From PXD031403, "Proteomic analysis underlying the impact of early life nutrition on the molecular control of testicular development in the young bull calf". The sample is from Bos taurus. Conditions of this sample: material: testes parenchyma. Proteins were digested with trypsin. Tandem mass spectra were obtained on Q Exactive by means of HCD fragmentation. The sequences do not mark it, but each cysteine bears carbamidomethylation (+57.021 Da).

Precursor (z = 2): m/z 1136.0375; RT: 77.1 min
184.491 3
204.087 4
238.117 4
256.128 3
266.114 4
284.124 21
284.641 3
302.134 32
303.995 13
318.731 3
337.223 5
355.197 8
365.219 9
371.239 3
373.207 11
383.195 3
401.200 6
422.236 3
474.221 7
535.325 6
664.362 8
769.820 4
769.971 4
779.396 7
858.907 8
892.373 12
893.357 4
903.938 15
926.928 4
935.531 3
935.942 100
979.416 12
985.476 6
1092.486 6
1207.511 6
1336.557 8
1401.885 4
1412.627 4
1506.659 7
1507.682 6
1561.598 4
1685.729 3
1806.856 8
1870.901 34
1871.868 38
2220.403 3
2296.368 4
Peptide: ETAVPGPLGIEDISPSM(+15.99)SPDDK (prob. 90%)
PTMs: oxidation on M17; Share of listed intensity explained: 67%; Bond coverage: 10 of 21; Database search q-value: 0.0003; Protein's organism: Bos taurus; Order not shown by the fragments: E1-A3, P5-G6, P7-L8, G9-I10, P15-S18, P19-K22
Assignments: 284.124 = b3-H2O | 302.134 = b3 | 365.219 = PGPL internal | 373.207 = a4 | 383.195 = b4-H2O | 401.200 = b4 | 474.221 = y4 | 535.325 = PGPLGI internal | 858.907 = y16++ | 892.373 = y8 | 903.938 = y18-CH4SO++ | 926.928 = y18-H2O++ | 935.531 = b10 | 935.942 = y18++ | 979.416 = y9 | 985.476 = y19++ | 1092.486 = y10 | 1207.511 = y11 | 1336.557 = y12 | 1506.659 = y14 | 1870.901 = y18